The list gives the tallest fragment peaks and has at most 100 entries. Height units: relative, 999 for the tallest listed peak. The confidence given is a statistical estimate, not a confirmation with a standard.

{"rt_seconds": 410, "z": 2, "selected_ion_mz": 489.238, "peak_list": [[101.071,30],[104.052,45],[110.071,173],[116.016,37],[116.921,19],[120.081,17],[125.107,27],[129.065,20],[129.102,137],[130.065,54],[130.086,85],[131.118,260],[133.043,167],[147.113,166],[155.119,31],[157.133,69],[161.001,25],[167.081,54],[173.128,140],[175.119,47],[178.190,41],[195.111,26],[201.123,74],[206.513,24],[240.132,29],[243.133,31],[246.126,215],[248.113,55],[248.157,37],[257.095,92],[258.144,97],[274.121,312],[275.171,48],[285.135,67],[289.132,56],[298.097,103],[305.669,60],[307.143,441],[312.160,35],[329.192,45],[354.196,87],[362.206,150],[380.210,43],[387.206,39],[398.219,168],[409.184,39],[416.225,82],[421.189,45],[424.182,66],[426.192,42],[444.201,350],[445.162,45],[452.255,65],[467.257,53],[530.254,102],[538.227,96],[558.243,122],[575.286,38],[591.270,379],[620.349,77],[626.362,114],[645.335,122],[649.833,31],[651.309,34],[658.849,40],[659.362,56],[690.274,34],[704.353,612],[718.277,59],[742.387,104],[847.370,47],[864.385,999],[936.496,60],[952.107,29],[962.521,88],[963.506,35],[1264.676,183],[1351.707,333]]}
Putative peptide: IC[+57.0215]LFHC[+57.0215]K 99%
Modifications: carbamidomethylation on C2 and carbamidomethylation on C6
Molecular formula: C43H68N12O10S2
Calculated mass: 976.4623 Da
Matched intensity: 55%
Backbone bonds with an ion: 6 of 6
Precursor neutral mass: 976.461 Da
What each peak is: imm(H) 110.071, imm(F) 120.081, y1-H2O 129.102, y1-NH3 130.086, imm(C(cam)) 133.043, y1 147.113, a2 246.126, b2 274.121, int. FH 285.135, y2-H2O 289.132, int. HC[+57.0215] 298.097, y2 307.143, b3 387.206, int. LFH 398.219, int. C[+57.0215]LF 421.189, y6-NH3²⁺ 424.182, y3-H2O 426.192, y3 444.201, int. FHC[+57.0215] 445.162, y4 591.270, y5 704.353, y6 864.385

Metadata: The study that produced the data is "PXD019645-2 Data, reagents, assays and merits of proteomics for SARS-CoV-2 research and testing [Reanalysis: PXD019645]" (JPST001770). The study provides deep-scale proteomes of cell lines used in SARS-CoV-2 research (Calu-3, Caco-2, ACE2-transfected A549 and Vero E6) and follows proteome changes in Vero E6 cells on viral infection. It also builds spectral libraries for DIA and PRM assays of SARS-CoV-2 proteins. The proteins had been digested by trypsin. Data were collected on Orbitrap Fusion Lumos.